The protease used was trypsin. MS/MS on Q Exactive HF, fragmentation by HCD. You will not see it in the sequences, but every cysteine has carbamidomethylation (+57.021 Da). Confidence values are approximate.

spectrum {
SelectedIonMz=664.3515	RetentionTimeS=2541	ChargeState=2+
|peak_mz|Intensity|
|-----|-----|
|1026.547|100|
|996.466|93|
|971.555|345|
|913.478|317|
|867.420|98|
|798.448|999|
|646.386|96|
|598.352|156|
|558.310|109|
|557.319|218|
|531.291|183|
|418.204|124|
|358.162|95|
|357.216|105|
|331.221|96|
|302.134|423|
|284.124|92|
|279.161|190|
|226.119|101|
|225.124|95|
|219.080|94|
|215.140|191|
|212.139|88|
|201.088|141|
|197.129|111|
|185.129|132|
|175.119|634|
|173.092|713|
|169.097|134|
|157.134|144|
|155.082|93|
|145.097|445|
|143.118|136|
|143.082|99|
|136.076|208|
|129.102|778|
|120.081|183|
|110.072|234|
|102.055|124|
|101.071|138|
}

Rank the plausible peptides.
- TAEIDPAVLAGDR 0.90

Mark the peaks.
175.119 y1 | 418.204 y4 | 531.291 y5 | 798.448 y8 | 913.478 y9 | 1026.547 y10 | 173.092 b2 | 302.134 b3 | 155.082 b2-H2O | 284.124 b3-H2O | 145.097 a2 | 157.134 internal-LA-CO | 169.097 internal-PA | 185.129 internal-LA | 201.088 internal-AE | 358.162 internal-EID | 102.055 imm E

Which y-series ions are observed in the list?
y1, y4, y5, y8, y9 and y10.

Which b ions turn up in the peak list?
b2 and b3.

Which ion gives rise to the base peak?
You are looking at y8 at m/z 798.448, which corresponds to the last 8 residues (PAVLAGDR), charge 1+.